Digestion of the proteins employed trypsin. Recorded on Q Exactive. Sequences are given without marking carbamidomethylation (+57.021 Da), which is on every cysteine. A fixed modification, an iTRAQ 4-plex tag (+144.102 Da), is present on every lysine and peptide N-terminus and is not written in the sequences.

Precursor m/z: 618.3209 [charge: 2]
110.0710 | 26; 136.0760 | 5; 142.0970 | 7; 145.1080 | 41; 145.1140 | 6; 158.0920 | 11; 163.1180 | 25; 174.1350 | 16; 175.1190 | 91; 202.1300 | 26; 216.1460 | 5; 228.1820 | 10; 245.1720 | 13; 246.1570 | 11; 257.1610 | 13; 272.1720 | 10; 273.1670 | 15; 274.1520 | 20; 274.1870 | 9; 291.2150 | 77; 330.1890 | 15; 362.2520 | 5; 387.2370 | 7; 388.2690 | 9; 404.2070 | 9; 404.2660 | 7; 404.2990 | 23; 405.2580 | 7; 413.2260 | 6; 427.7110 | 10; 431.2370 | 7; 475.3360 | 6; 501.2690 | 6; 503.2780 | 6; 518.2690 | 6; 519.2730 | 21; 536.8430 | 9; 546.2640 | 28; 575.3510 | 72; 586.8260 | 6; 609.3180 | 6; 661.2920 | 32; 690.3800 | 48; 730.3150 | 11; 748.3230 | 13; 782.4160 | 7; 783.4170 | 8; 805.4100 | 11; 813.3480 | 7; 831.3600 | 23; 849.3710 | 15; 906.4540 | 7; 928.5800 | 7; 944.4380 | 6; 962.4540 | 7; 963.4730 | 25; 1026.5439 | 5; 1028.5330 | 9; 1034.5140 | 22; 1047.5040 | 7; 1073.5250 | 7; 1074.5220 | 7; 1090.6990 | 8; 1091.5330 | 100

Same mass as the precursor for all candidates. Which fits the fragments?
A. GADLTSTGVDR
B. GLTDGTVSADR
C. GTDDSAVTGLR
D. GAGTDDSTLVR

D fits best.

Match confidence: high, 99%
Peak labels: 145.1080 -> whole tag; 158.0920 -> y1-NH3; 174.1350 -> a1; 175.1190 -> y1; 202.1300 -> b1; 245.1720 -> a2; 257.1610 -> y2-NH3; 273.1670 -> b2; 274.1870 -> y2; 330.1890 -> b3; 413.2260 -> b4-H2O; 431.2370 -> b4; 518.2690 -> a5; 546.2640 -> b5; 575.3510 -> y5; 609.3180 -> prec-H2O++; 661.2920 -> b6; 690.3800 -> y6; 730.3150 -> b7-H2O; 748.3230 -> b7; 805.4100 -> y7; 831.3600 -> b8-H2O; 849.3710 -> b8; 906.4540 -> y8; 944.4380 -> b9-H2O; 962.4540 -> b9; 963.4730 -> y9; 1034.5140 -> y10